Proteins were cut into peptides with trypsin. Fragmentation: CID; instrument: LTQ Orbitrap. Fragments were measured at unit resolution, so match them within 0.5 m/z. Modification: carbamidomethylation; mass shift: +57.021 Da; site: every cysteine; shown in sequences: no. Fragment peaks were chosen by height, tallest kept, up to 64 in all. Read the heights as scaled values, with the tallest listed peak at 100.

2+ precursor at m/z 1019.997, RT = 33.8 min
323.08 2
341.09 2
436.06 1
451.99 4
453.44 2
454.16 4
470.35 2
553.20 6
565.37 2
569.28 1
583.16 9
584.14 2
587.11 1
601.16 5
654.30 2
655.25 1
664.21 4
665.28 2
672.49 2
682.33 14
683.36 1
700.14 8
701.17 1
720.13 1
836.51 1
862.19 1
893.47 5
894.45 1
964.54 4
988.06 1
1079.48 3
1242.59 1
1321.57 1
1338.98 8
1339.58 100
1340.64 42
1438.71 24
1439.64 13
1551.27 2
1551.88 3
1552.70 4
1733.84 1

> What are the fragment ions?
893.47 -> y9; 964.54 -> y10; 1079.48 -> y11; 1339.58 -> y13; 1438.71 -> y14; 1551.88 -> y15; 601.16 -> b6; 700.14 -> b7; 1733.84 -> b18; 583.16 -> b6-H2O; 682.33 -> b7-H2O; 584.14 -> b6-H2O isotope; 683.36 -> b7-H2O isotope; 701.17 -> b7 isotope; 894.45 -> y9 isotope; 1340.64 -> y13 isotope; 1439.64 -> y14 isotope

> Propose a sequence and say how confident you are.
ESVTAIVPYDAGGGTDTVMR [0.99]

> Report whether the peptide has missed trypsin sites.
Zero missed sites.

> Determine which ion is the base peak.
The ion at m/z 1339.58 is y13, corresponding to the last 13 residues (PYDAGGGTDTVMR), charge 1+.

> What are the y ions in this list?
y9, y10, y11, y13, y14 and y15.